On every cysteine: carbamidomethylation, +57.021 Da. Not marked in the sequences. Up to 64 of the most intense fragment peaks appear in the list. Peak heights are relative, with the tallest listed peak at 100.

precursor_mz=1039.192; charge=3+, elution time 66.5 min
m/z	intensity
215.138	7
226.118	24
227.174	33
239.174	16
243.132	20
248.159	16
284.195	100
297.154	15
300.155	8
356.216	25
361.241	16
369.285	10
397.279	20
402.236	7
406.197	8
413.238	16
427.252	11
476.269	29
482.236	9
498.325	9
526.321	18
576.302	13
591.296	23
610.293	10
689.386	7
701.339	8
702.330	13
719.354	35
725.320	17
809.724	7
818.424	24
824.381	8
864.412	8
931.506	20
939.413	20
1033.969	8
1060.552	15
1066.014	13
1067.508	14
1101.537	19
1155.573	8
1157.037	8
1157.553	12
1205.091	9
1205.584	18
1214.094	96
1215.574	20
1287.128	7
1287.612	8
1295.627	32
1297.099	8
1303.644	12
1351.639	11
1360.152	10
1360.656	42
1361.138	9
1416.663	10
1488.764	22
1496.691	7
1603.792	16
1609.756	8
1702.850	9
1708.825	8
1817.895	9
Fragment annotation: 215.14 is internal-LT, 226.12 is internal-PQ, 227.17 is internal-LL, 243.13 is internal-LE, 248.16 is y2, 284.20 is b3, 297.15 is internal-PQA, 356.22 is internal-LLE, 361.24 is y3, 369.29 is a4, 397.28 is b4, 406.20 is internal-LEY, 476.27 is y4, 482.24 is internal-PQAGQ, 498.33 is a5, 526.32 is b5, 591.30 is y5, 610.29 is internal-PQAGQQ, 689.39 is b6, 701.34 is y6-H2O, 702.33 is y6-NH3, 719.35 is y6, 818.42 is y7, 931.51 is y8, 1060.55 is y9, 1066.01 is y19^2, 1101.54 is y20^2, 1157.04 is y21-NH3^2, 1205.09 is y22-H2O^2, 1205.58 is y22-NH3^2, 1214.09 is y22^2, 1295.63 is y23^2, 1303.64 is y11, 1351.64 is y24-NH3^2, 1360.15 is y24^2, 1360.66 is y12, 1416.66 is y25^2, 1488.76 is y13, 1603.79 is y14, 1609.76 is b15-H2O, 1702.85 is y15, 1817.90 is y16
Hits:
- AVLLEYPQAGQQDVDKGGWELVQDDLTK - almost certain, 99%
Modifications: none
Formula: C138H215N35O47
Theoretical neutral mass: 3114.5510 Da
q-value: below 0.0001
Source protein: DUF1499 domain-containing protein (PTTT1_LOCUS21154, A0A8J9TL52)
Residues: 89-116

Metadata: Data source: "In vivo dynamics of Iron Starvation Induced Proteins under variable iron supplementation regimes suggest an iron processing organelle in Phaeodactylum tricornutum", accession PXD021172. The material is from Phaeodactylum tricornutum. Conditions of this sample: material: cells. Proteolysis: trypsin. The instrument used was Q Exactive Plus.